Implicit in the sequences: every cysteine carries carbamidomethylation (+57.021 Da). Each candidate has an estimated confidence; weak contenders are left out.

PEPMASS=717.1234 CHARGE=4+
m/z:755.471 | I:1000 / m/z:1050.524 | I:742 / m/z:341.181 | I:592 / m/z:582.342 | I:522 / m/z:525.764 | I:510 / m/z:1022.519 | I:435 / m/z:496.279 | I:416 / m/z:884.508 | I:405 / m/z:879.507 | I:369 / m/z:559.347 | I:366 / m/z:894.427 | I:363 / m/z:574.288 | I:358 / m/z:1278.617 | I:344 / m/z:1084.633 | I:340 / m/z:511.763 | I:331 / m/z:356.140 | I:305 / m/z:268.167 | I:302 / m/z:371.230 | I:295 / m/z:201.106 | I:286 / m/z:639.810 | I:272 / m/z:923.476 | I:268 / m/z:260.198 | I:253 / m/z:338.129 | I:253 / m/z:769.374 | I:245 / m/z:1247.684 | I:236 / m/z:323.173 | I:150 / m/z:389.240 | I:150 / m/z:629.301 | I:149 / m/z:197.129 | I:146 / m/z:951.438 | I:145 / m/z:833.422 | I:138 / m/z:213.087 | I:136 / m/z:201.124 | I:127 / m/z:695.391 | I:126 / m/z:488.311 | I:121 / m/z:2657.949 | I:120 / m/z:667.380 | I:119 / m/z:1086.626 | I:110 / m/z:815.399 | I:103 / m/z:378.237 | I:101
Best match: MSHLGRPDGVPMPDKYSLEPVAVELK (99%)
Modifications: none
Matched intensity: 74%
Bonds covered: 14 of 25
Organism: Homo sapiens
Observed mass: 2864.464 Da
Assigned peaks:
  260.198 y2
  389.240 y3
  488.311 y4
  559.347 y5
  755.471 y7
  378.237 y7++
  884.508 y8
  1084.633 y10
  1247.684 y11
  356.140 b3
  894.427 b8
  951.438 b9
  1050.524 b10
  525.764 b10++
  574.288 b11++
  1278.617 b12
  639.810 b12++
  371.230 y3-H2O
  338.129 b3-H2O
  1022.519 a10
  197.129 internal-VP
  201.124 internal-SL
  213.087 internal-PD
  268.167 internal-PVA
  341.181 internal-PDK
  496.279 internal-PVAVE

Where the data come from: The sample was taken from Homo sapiens. Conditions of this sample: material: cultured colon cancer cells; method: Q Exactive LC-MS/MS. The method of fragmentation was HCD.